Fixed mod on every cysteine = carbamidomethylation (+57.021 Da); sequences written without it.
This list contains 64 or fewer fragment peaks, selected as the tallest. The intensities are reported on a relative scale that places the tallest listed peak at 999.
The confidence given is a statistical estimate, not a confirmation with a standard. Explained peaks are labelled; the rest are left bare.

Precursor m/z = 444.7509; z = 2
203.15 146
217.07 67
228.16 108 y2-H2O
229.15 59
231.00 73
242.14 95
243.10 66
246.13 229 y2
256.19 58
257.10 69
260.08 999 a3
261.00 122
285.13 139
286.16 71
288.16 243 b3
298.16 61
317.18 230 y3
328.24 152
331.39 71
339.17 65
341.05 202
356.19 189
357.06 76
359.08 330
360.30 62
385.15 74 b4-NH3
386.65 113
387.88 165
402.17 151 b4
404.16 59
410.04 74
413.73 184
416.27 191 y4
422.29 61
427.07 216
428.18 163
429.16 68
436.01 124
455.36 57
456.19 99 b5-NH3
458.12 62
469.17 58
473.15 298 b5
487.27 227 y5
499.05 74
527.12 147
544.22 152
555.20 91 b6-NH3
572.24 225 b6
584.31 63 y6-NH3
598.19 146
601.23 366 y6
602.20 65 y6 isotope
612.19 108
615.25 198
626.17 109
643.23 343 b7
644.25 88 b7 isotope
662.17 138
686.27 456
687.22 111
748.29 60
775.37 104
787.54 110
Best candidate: GT(-18.01)FNAVAVK
Probability: 85%
Also possible: none
PTMs: dehydration on T2
Molecular formula: C41H65N11O11
Theoretical neutral mass: 887.4865 Da
Matched intensity: 43%
Taxon: Bacillus subtilis
Stretches of unproven order: G1-F3, V8-K9

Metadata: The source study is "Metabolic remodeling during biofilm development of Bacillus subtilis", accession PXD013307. The sample under study is from Bacillus subtilis subsp. subtilis NCIB 3610 = ATCC 6051 = DSM 10. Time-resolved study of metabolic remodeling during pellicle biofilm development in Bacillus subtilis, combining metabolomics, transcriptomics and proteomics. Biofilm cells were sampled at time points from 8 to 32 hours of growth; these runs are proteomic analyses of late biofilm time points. Conditions of this sample: strain: NCIB 3610; material: pellicle biofilm cells; time: 32 h. Digestion protease: trypsin. Peptides were fragmented with HCD. Low-resolution MS/MS; allow 0.5 m/z on fragment masses.